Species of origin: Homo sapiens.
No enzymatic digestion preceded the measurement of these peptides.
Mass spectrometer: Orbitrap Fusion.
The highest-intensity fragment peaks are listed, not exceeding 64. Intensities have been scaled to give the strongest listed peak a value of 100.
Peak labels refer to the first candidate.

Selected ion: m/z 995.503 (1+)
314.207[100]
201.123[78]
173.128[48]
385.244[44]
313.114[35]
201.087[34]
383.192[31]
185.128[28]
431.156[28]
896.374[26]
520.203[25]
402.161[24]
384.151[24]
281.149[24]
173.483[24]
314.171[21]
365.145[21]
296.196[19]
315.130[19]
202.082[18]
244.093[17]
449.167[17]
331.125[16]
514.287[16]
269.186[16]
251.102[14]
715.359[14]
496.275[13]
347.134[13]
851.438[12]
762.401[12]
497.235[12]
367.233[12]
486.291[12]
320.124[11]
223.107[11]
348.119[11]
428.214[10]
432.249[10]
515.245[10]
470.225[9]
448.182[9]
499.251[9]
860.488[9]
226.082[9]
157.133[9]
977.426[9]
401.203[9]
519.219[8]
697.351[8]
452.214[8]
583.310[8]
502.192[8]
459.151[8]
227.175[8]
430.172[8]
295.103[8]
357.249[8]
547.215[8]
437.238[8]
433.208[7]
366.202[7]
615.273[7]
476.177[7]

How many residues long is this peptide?
Residue count: 9.

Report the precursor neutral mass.
It comes to 994.496 Da, via (m/z − 1.00728) × 1.

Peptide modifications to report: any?
Negative.

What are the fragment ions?
  173.128 a2
  201.123 b2
  281.149 y2
  313.114 internal ENS-18
  314.171 internal LAE
  314.207 b3
  315.130 internal AEN
  331.125 internal ENS
  347.134 internal NSY-18
  357.249 a4
  365.145 internal NSY
  367.233 b4-18
  385.244 b4
  402.161 internal AENS
  428.214 internal LAEN
  486.291 a5
  496.275 b5-18
  514.287 b5
  697.351 b7-18
  715.359 b7

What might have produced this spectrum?
1. SLLAENSYV | 98%